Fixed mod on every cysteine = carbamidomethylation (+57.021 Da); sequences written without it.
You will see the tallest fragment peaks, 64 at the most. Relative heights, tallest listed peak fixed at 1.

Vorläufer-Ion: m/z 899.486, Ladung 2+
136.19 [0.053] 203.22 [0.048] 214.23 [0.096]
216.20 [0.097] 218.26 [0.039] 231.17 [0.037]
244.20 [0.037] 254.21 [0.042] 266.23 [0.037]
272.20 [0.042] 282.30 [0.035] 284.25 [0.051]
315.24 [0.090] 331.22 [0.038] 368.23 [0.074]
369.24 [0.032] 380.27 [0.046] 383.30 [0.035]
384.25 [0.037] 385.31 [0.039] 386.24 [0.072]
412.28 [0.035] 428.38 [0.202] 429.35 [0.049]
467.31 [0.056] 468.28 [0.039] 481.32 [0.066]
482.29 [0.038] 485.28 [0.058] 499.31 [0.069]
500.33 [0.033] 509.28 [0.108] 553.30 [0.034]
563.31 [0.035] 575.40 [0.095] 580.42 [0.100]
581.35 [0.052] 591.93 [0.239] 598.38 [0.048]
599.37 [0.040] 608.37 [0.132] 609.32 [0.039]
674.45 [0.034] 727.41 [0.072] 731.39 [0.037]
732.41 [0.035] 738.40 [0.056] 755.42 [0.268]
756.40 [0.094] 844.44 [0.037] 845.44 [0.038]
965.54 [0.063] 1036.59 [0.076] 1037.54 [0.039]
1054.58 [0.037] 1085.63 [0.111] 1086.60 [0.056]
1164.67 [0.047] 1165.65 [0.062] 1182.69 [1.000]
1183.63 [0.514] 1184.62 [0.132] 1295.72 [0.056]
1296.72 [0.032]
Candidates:
  VNTSTLPPANEVFPLAK: 90%
Formula: C82H132N20O25; Calculated mass: 1796.9672 Da; Cleavages seen: 10 of 16; Neutral mass: 1796.957 Da; Residues the ladder does not order: V1-N2, S4-T5, P8-E11, A16-K17
Peak assignments:
136.19 [0.053](?) 203.22 [0.048](?) 214.23 [0.096](b2+)
216.20 [0.097](?) 218.26 [0.039](y2+) 231.17 [0.037](?)
244.20 [0.037](?) 254.21 [0.042](?) 266.23 [0.037](?)
272.20 [0.042](?) 282.30 [0.035](?) 284.25 [0.051](?)
315.24 [0.090](b3+) 331.22 [0.038](y3+) 368.23 [0.074](?)
369.24 [0.032](?) 380.27 [0.046](?) 383.30 [0.035](?)
384.25 [0.037](b4-H2O+) 385.31 [0.039](b4-NH3+) 386.24 [0.072](?)
412.28 [0.035](?) 428.38 [0.202](y4+) 429.35 [0.049](y4+ isotope)
467.31 [0.056](?) 468.28 [0.039](?) 481.32 [0.066](?)
482.29 [0.038](?) 485.28 [0.058](b5-H2O+) 499.31 [0.069](?)
500.33 [0.033](?) 509.28 [0.108](?) 553.30 [0.034](?)
563.31 [0.035](?) 575.40 [0.095](y5+) 580.42 [0.100](?)
581.35 [0.052](?) 591.93 [0.239](y11++) 598.38 [0.048](b6-H2O+)
599.37 [0.040](?) 608.37 [0.132](?) 609.32 [0.039](?)
674.45 [0.034](y6+) 727.41 [0.072](?) 731.39 [0.037](?)
732.41 [0.035](?) 738.40 [0.056](?) 755.42 [0.268](?)
756.40 [0.094](?) 844.44 [0.037](?) 845.44 [0.038](?)
965.54 [0.063](?) 1036.59 [0.076](?) 1037.54 [0.039](?)
1054.58 [0.037](?) 1085.63 [0.111](y10+) 1086.60 [0.056](y10+ isotope)
1164.67 [0.047](y11-H2O+) 1165.65 [0.062](y11-NH3+) 1182.69 [1.000](y11+)
1183.63 [0.514](y11+ isotope) 1184.62 [0.132](?) 1295.72 [0.056](y12+)
1296.72 [0.032](y12+ isotope)

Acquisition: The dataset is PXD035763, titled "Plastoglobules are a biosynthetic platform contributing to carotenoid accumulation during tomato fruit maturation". Source species: Solanum lycopersicum. Conditions of this sample: strain: Micro-Tom; material: fruit plastoglobules. Digestion enzyme: trypsin. Source instrument: Orbitrap Exploris 480. Low-resolution MS/MS; allow 0.5 m/z on fragment masses.